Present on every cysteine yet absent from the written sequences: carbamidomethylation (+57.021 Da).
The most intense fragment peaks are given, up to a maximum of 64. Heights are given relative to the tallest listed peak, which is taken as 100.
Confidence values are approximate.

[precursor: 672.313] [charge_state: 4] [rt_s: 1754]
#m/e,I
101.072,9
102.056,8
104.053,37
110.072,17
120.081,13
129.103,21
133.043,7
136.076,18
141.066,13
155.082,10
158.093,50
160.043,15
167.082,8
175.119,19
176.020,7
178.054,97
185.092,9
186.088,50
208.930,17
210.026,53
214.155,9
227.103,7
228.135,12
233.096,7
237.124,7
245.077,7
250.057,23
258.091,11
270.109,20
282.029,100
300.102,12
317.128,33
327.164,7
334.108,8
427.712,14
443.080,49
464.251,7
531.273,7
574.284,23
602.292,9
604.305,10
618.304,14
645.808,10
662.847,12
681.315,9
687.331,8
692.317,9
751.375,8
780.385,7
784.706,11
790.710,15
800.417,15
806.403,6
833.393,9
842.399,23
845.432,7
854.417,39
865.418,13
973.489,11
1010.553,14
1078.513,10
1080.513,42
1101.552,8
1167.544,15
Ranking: {"NAMPGDSTTKPGPGAHSPEPGYNFTR": "90%"}
Monoisotopic mass: 2685.2242 Da | Matched intensity: 37%
Assignments:
175.119  y1
854.417  y7
427.712  y7^2+
1080.513  y9
1167.544  y10
842.399  y16^2+
790.710  y23^3+
186.088  b2
317.128  b3
833.393  y16-H2O^2+
300.102  b3-NH3
158.093  a2
270.109  internal PGD
102.056  imm(E)
104.053  imm(M)
110.072  imm(H)
120.081  imm(F)
136.076  imm(Y)

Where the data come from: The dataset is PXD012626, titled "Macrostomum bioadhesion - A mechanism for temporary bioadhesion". Origin (species): Macrostomum lignano. Experimental condition: strain: DV1; material: tail tissue; extract: deglycosylated. The protease used was trypsin. Acquired on Q Exactive with HCD.